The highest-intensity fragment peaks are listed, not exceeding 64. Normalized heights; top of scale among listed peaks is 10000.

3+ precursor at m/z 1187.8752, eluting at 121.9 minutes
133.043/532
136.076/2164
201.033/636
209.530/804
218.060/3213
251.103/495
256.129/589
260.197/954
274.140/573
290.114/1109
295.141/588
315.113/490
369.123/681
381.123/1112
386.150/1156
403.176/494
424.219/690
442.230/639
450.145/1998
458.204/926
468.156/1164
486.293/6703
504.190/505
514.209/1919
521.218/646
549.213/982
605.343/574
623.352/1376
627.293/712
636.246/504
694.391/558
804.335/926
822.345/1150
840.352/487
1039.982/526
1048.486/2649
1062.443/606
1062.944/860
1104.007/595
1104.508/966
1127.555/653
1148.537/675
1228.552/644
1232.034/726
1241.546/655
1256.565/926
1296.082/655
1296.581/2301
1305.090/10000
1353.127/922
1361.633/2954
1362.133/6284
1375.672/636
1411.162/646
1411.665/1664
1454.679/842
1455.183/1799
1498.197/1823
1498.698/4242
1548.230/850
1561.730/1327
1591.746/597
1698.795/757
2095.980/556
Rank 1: GC[+57.0215]YSVSSVLPGC[+57.0215]AQPWNHGETFTC[+57.0215]TAAHPELK, 99%
Calculated mass: 3560.5911 Da
Mass error: +3.5 ppm
Matched intensity: 83%
Bonds covered: 18 of 31
Measured neutral mass: 3560.604 Da
Order not shown by the fragments: G1-C2, G11-Q14, P15-N17, G19-E20, T21-F22, T23-A26, P29-E30, L31-K32
Ion assignments: [(133.043, "imm(C(cam))"), (136.076, "imm(Y)"), (218.060, "b2"), (251.103, "YS internal"), (256.129, "SVS-H2O internal"), (260.197, "y2"), (274.140, "SVS internal"), (315.113, "PGC[+57.0215] internal"), (381.123, "b3"), (386.150, "PGC[+57.0215]A internal"), (450.145, "b4-H2O"), (468.156, "b4"), (486.293, "y4"), (514.209, "PGC[+57.0215]AQ internal"), (549.213, "b5-H2O"), (605.343, "y5-H2O"), (623.352, "y5"), (636.246, "b6-H2O"), (694.391, "y6"), (822.345, "b8-H2O"), (840.352, "b8"), (1039.982, "y18-NH3(2+)"), (1048.486, "y18(2+)"), (1104.007, "y19-NH3(2+)"), (1104.508, "y19-NH3(2+) 13C"), (1127.555, "y10"), (1256.565, "y22(2+)"), (1296.082, "y23-H2O(2+)"), (1296.581, "y23-NH3(2+)"), (1305.090, "y23(2+)"), (1353.127, "y24-NH3(2+)"), (1361.633, "y24(2+)"), (1362.133, "y24(2+) 13C"), (1375.672, "y12"), (1411.162, "y25(2+)"), (1411.665, "y25(2+) 13C"), (1454.679, "y26(2+)"), (1455.183, "y26(2+) 13C"), (1498.197, "y27(2+)"), (1498.698, "y27(2+) 13C"), (1561.730, "y14"), (1698.795, "y15"), (2095.980, "y18")]

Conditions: The material is from Homo sapiens. Sample details: material: stimulated saliva; extract: LysC and trypsin digest; method: nano-LC C18 reversed phase, Q Exactive HF, top12 DDA HCD. Acquired with HCD fragmentation.